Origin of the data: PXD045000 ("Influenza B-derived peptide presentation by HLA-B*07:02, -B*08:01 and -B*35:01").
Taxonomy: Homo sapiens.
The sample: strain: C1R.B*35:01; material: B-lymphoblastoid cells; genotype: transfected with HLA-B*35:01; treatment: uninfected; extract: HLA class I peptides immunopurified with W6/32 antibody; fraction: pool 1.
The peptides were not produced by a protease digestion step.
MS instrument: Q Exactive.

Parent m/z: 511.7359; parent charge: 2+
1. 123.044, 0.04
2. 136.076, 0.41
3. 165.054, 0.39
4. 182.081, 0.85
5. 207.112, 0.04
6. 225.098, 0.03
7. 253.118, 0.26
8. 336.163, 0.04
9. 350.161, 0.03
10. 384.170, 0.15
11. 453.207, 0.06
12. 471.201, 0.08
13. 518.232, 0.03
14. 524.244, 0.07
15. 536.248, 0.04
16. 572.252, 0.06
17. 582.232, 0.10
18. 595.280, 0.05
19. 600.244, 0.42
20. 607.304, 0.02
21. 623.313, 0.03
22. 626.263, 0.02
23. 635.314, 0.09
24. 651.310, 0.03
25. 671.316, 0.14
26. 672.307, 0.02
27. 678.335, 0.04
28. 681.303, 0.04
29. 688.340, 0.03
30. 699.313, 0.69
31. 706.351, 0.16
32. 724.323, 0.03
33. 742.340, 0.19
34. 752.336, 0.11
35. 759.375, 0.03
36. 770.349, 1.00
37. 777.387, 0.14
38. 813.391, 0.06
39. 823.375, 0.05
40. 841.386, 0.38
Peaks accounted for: 136.076 immonium Y, 182.081 y(1), 225.098 internal-HS, 253.118 y(2), 350.161 b(6) 2+, 384.170 b(3), 453.207 internal-VHSE, 471.201 b(4), 536.248 b(5)-CH4SO, 572.252 a(5), 582.232 b(5)-H2O, 600.244 b(5), 635.314 b(6)-CH4SO, 671.316 a(6), 681.303 b(6)-H2O, 699.313 b(6), 706.351 b(7)-CH4SO, 752.336 b(7)-H2O, 770.349 b(7), 777.387 b(8)-CH4SO, 813.391 a(8), 823.375 b(8)-H2O, 841.386 b(8)
Possible identities: {"M(+15.99)VHSEVAAY": "very strong, 99%"}
Chemical formula: C44H67N11O15S
Precursor mass error: +3.3 ppm
Matched intensity: 83%
Cleavages seen: 6 of 8
Protein match: TOX high mobility group box family member 2 (TOX2, Q96NM4)
Location: 150-158
Protein's organism: Homo sapiens
Residues the ladder does not order: M1-H3